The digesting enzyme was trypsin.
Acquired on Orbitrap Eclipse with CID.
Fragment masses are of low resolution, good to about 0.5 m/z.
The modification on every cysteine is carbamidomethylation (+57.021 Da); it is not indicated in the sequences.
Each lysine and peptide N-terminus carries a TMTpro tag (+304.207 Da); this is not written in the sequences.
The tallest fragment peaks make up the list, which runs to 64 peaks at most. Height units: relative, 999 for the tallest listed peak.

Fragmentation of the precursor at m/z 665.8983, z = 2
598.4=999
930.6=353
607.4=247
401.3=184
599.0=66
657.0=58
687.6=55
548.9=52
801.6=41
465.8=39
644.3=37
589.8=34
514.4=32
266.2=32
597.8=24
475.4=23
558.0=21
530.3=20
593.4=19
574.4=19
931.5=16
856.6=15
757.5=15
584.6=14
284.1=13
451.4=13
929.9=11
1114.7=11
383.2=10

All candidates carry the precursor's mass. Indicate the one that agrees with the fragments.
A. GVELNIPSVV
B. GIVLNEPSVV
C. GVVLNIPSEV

The answer is B, GIVLNEPSVV.

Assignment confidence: firm, 99%
Matched peaks:
* 401.3 = y4
* 475.4 = b2
* 530.3 = y5
* 607.4 = b9(2+)
* 644.3 = y6
* 657.0 = prec-H2O(2+)
* 687.6 = b4
* 801.6 = b5
* 930.6 = b6
* 931.5 = b6 M+1
* 1114.7 = b8